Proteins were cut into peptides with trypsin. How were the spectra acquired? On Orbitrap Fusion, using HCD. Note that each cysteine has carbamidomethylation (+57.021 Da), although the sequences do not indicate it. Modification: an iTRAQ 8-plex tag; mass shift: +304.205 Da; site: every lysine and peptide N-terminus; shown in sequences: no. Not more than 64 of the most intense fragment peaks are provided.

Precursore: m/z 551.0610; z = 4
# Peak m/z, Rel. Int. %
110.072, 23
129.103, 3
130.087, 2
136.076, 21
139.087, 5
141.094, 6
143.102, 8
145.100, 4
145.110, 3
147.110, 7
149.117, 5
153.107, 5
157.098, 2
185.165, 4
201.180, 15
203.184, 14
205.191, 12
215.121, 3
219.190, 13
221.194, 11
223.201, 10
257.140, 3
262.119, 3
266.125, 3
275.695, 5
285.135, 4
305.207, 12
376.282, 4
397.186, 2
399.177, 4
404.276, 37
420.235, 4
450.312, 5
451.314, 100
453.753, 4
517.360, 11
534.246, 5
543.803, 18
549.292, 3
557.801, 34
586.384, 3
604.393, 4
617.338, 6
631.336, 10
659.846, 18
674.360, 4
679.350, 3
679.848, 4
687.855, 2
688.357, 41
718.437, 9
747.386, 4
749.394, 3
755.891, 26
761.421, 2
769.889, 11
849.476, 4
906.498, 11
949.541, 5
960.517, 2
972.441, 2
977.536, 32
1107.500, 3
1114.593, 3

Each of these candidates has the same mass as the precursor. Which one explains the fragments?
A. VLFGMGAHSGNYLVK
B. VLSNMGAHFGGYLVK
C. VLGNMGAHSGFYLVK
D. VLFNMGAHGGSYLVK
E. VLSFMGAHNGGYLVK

VLSNMGAHFGGYLVK, listed as B. Matched b and y ion counts: 7 for A, 15 for B, 6 for C, 6 for D and 9 for E.

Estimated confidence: very high
Peak labels: imm(H) at 110.072 | imm(Y) at 136.076 | int. HF-CO at 257.140 | int. FGG at 262.119 | int. GAH at 266.125 | y2++ at 275.695 | int. HF at 285.135 | a1 at 376.282 | int. HFGG at 399.177 | b1 at 404.276 | y1 at 451.314 | b2 at 517.360 | b8-NH3++ at 549.292 | b8++ at 557.801 | b3-H2O at 586.384 | b3 at 604.393 | b9++ at 631.336 | b10++ at 659.846 | b11-H2O++ at 679.350 | b11-NH3++ at 679.848 | b11++ at 688.357 | b4 at 718.437 | b12++ at 769.889 | b5 at 849.476 | b6 at 906.498 | a7 at 949.541 | b7-NH3 at 960.517 | b7 at 977.536 | b8 at 1114.593